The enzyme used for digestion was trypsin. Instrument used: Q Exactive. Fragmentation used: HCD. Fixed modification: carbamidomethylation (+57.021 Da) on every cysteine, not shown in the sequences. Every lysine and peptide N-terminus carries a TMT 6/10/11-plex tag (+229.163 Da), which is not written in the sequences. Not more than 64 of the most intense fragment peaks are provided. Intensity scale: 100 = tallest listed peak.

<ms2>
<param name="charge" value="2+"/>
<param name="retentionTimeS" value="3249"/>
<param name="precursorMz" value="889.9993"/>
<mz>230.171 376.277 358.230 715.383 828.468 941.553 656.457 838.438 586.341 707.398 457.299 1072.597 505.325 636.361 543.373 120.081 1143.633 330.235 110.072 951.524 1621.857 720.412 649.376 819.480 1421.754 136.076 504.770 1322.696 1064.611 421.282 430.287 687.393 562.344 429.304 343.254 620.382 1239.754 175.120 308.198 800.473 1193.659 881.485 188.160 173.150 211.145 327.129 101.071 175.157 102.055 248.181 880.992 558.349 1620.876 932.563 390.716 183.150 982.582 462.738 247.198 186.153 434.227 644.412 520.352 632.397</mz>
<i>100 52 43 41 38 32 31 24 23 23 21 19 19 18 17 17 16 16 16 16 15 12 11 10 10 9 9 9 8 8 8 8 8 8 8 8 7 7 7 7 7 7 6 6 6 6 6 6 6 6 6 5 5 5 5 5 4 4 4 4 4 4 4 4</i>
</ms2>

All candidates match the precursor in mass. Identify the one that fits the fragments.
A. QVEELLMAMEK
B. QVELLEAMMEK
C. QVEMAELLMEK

It's A: QVEELLMAMEK. Match counts for b and y ions: 17 for A, 12 for B and 10 for C.

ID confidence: 99%
Fragment matches: y1 376.277; y3 636.361; y4 707.398; y5 838.438; y6 951.524; y7 1064.611; y8 1193.659; y9 1322.696; y10 1421.754; b1 358.230; b2 457.299; b3 586.341; b4 715.383; b5 828.468; b6 941.553; b7 1072.597; b8 1143.633; a1 330.235; a2 429.304; a3 558.349; a4 687.393; a5 800.473; precursor-H2O 2+ 880.992; precursor-NH3 2+ 881.485; immonium Q 101.071; immonium E 102.055; intact tag 230.171